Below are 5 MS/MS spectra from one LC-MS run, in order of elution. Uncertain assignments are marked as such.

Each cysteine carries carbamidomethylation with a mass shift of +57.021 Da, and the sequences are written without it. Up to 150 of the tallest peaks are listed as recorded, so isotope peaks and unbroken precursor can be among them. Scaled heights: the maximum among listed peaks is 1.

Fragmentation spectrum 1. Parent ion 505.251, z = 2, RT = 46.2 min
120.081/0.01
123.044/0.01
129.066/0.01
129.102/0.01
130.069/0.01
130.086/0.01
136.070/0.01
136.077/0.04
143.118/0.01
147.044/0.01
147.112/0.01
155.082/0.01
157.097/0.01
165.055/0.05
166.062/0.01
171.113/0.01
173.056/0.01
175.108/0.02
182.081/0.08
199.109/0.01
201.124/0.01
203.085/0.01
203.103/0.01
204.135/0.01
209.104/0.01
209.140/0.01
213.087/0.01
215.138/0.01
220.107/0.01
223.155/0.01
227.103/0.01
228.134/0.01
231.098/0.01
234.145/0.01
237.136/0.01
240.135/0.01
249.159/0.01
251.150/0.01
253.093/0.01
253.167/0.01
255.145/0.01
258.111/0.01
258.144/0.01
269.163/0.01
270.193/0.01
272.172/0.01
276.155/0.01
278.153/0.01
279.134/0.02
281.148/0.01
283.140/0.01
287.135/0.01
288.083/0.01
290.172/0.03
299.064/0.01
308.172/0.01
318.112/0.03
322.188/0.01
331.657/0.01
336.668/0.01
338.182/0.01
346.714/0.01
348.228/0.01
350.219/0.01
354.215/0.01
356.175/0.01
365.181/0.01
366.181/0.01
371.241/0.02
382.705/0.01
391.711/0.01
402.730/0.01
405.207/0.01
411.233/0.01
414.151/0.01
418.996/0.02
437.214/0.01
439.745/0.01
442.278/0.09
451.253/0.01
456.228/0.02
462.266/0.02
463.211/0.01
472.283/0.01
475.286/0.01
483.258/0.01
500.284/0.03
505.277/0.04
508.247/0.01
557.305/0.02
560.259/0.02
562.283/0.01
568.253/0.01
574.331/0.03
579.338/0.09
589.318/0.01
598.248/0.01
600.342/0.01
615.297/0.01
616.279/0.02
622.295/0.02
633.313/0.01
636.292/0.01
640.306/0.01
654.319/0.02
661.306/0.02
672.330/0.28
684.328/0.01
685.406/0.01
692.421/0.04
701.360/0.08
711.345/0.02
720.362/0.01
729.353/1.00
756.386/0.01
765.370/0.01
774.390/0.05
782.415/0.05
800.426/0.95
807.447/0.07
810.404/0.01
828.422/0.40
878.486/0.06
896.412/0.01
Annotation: y1 182.081, y2 281.148, y8 896.412, b2 270.193, b3 371.241, b4 500.284, b5 557.305, b6 672.330, b6++ 336.668, b7 729.353, b7++ 365.181, b8 828.422, b2-NH3 253.167, b3-NH3 354.215, b4-NH3 483.258, b6-H2O 654.319, b7-H2O 711.345, b7-H2O++ 356.175, b8-H2O 810.404, a7 701.360, a8 800.426, int(GV-CO) 129.102, int(GV) 157.097, int(GD) 173.056, int(TE-CO) 203.103, int(TE-H2O) 213.087, int(TE) 231.098, immonium Y 136.077
Proposed sequence: LRTEGDGVY
Reliability: almost certain
PTMs: none; Formula: C43H68N12O16; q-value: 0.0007

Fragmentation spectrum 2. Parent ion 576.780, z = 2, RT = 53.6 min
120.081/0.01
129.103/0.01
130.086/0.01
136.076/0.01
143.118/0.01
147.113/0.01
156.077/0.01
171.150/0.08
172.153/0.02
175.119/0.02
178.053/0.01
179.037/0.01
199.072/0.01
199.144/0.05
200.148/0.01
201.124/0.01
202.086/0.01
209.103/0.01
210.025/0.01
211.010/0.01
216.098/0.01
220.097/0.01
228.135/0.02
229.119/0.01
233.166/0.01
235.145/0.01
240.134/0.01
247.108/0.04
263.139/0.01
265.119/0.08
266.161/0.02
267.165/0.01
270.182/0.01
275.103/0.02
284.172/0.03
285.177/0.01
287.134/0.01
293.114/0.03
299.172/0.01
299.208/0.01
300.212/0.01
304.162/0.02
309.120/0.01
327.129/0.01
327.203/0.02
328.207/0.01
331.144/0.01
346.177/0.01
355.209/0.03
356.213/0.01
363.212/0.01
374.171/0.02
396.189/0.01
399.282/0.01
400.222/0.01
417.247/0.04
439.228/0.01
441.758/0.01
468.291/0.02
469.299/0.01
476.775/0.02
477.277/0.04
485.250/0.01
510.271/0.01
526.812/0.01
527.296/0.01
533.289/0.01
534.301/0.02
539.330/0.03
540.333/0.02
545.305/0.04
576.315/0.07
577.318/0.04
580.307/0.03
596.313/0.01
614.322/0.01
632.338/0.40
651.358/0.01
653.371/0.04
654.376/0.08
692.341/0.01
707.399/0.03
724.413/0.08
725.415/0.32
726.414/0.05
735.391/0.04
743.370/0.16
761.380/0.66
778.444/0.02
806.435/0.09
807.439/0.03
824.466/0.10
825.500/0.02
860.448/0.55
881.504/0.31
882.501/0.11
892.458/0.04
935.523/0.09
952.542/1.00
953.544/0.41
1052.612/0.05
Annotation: y1 175.119, y2 304.162, y3 417.247, y4 545.305, y5 632.338, y6 761.380, y7 860.448, b2 293.114, y2-NH3 287.134, y3-NH3 400.222, y4-H2O 527.296, y5-H2O 614.322, y6-H2O 743.370, b2-H2O 275.103, b3-H2O 374.171, a2 265.119, int(VE-CO) 201.124, int(SQ) 216.098, int(VE) 229.119, int(YV-CO) 235.145, int(YV) 263.139, immonium Y 136.076
Proposed sequence: EYVESQLQ(deam)R
Reliability: almost certain
PTMs: deamidation on Q8; Formula: C49H77N13O19; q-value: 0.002

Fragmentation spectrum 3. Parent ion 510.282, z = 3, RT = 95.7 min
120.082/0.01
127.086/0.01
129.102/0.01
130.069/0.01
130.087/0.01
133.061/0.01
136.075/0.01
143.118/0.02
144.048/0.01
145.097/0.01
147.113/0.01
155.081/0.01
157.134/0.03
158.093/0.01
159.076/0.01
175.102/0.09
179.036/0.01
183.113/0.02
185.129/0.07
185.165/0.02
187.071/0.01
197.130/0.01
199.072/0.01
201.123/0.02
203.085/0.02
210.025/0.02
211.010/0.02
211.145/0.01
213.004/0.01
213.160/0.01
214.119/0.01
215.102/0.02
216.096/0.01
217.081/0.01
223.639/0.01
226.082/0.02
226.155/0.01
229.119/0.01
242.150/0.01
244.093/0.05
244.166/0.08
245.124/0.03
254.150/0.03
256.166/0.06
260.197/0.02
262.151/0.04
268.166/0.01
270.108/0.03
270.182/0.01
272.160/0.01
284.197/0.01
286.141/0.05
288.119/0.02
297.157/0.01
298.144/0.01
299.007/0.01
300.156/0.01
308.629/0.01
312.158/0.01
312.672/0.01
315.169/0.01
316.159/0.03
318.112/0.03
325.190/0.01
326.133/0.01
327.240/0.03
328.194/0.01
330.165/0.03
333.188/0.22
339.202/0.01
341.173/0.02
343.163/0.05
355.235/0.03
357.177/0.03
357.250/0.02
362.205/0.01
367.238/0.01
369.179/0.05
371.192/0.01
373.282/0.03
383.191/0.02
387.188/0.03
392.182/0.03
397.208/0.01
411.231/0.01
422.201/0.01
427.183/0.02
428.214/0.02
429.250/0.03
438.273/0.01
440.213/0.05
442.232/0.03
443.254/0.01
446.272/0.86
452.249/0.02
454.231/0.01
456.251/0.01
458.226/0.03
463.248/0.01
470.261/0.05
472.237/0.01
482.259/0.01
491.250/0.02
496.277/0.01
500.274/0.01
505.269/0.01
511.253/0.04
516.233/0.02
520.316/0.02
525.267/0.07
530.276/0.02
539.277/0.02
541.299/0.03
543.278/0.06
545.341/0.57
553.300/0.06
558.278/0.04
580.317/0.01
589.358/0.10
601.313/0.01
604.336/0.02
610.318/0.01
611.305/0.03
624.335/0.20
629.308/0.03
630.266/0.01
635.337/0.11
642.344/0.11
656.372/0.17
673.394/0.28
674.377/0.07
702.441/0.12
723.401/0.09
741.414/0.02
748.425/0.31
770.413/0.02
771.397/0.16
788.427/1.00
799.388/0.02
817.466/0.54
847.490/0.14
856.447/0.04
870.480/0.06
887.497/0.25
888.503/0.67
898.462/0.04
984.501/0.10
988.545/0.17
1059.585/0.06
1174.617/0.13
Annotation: y2 262.151, y3 333.188, y4 446.272, y4++ 223.639, y5 545.341, y6 673.394, y7 788.427, y8 887.497, y9 988.545, y10 1059.585, y11 1174.617, b2 185.129, b3 256.166, b4 355.235, b5 470.261, b6 541.299, b7 642.344, b8 741.414, b9 856.447, b10 984.501, y1-NH3 158.093, y2-NH3 245.124, y3-NH3 316.159, y4-NH3 429.250, y6-NH3 656.372, y7-H2O 770.413, y7-NH3 771.397, b5-H2O 452.249, b7-H2O 624.335, b8-H2O 723.401, a2 157.134, a4 327.240, int(AS) 159.076, int(TV-H2O) 183.113, int(VL-CO) 185.165, int(DA) 187.071, int(TV) 201.123, int(VL) 213.160, int(VD) 215.102, int(N(deam)Q-CO) 216.096, int(AAV) 242.150, int(N(deam)Q) 244.093, int(ATV-H2O) 254.150, int(DAT-H2O) 270.108, int(ATV) 272.160, int(VLA) 284.197, int(AVD) 286.141, int(DAT) 288.119, int(VN(deam)Q) 343.163, int(AAVD) 357.177, int(VDAT) 387.188, int(VN(deam)QV) 442.232
Proposed sequence: LAAVDATVN(deam)QVLASR
Reliability: more likely than not
Other candidates: LAAVDATVNQ(deam)VLASR [less likely]
Positional isomers that this scan does not fully resolve.

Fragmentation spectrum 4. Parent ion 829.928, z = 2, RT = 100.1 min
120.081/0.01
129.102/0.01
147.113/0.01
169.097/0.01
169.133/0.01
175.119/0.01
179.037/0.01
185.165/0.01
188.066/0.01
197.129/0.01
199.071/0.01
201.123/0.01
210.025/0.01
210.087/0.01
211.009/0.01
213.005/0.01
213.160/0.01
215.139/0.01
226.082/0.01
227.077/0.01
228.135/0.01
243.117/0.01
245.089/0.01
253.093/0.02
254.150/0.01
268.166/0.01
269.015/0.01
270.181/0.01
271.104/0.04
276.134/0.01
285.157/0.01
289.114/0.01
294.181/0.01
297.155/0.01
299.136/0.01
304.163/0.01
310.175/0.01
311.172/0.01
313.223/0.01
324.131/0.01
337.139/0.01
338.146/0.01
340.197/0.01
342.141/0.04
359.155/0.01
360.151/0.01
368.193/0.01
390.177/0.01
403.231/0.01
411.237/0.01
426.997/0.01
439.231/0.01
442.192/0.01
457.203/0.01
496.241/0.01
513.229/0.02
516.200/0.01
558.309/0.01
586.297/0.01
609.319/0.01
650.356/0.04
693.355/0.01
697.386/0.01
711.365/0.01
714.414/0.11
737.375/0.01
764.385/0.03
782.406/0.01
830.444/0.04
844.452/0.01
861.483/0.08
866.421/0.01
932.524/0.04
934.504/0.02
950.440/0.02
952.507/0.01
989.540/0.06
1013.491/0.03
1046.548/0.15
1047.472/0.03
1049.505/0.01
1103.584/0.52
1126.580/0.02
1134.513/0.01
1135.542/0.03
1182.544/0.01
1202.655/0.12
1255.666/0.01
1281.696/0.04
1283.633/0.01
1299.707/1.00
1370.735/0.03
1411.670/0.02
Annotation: y1 175.119, y2 304.163, y3 403.231, y6 714.414, y7 861.483, y8 932.524, y9 989.540, y11 1103.584, y12 1202.655, y13 1299.707, y13++ 650.356, y14 1370.735, b2 188.066, b3 289.114, b4 360.151, b5 457.203, y6-NH3 697.386, y7-NH3 844.452, y13-H2O 1281.696, b3-H2O 271.104, b4-H2O 342.141, int(AP) 169.097, int(PV-CO) 169.133, int(IV-CO) 185.165, int(PV) 197.129, int(IV) 213.160, int(TI) 215.139, int(PVG) 254.150, int(APV) 268.166, int(GAF) 276.134, int(PVGG) 311.172, int(PVGGG) 368.193, int(PVGGGA) 439.231, immonium F 120.081
Proposed sequence: (carb)-GSTAPVGGGAFPTIVER
Reliability: highly likely
PTMs: carbamylation on the N-terminus; Formula: C72H115N21O24; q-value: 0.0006

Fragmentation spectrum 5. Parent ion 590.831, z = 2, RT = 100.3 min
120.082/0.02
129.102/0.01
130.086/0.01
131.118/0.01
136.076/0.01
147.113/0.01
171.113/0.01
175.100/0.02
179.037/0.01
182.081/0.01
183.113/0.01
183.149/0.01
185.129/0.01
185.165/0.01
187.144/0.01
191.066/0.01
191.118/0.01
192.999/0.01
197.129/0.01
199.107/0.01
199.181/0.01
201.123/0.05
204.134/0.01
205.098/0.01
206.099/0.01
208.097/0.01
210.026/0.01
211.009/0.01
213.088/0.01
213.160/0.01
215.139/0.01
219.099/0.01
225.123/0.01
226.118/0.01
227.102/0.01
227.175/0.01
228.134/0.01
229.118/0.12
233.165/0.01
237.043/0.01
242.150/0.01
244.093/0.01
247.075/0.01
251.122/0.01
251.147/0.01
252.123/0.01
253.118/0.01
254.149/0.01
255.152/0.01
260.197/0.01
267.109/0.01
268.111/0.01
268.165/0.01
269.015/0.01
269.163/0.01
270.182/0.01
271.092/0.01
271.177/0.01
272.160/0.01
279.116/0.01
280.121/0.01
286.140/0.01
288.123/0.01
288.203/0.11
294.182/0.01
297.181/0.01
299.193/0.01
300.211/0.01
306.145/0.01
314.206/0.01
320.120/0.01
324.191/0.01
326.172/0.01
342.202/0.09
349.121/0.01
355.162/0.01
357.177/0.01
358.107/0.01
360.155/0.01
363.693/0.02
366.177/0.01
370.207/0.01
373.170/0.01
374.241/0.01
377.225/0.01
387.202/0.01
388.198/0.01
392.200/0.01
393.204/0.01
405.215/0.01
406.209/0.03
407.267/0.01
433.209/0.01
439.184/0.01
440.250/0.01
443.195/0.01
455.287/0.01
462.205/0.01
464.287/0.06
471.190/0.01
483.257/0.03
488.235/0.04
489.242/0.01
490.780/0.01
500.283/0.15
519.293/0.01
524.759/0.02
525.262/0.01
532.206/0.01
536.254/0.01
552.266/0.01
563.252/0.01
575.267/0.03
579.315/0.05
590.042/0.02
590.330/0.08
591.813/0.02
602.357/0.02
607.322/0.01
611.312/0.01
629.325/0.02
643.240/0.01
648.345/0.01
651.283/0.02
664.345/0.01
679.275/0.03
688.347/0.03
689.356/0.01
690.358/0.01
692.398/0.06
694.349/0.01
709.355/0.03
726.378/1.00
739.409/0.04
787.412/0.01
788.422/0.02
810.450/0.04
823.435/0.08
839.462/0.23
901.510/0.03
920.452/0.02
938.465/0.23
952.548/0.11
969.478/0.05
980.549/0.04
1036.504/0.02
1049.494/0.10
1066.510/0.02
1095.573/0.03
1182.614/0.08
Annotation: y2 288.203, y4 500.283, y5 629.325, y6 726.378, y6++ 363.693, y7 839.462, y8 952.548, b2 229.118, b3 342.202, b4 455.287, y2-NH3 271.177, y4-NH3 483.257, y5-H2O 611.312, y6-NH3 709.355, b3-H2O 324.191, a2 201.123, a3 314.206, int(PQ(deam)-CO) 199.107, int(LL-CO) 199.181, int(PD) 213.088, int(PQ(deam)) 227.102, int(LL) 227.175, int(PDL) 326.172, int(PQ(deam)PD) 439.184, int(PQ(deam)PDL) 552.266
Proposed sequence: DLLLPQ(deam)PDLR
Reliability: almost certain
PTMs: deamidation on Q6; Formula: C53H89N13O17; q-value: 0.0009

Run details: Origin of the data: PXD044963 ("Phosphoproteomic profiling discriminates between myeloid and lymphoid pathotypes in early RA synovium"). The biological source of the sample is Homo sapiens. Pilot study testing whether label-free phosphoproteome and total proteome profiling of small pre-treatment synovial biopsies from treatment-naive early rheumatoid arthritis patients can distinguish histological pathotypes and active kinase signalling. Eight biopsies were analysed, four of lymphoid and four of myeloid pathotype, and phosphosites were also correlated with clinical scores. Sample details: material: synovial tissue biopsy; clinical group: rheumatoid arthritis, lymphoid pathotype; treatment: none (treatment-naive); extract: total proteome. Protein digestion was performed with trypsin. Spectra from Q Exactive.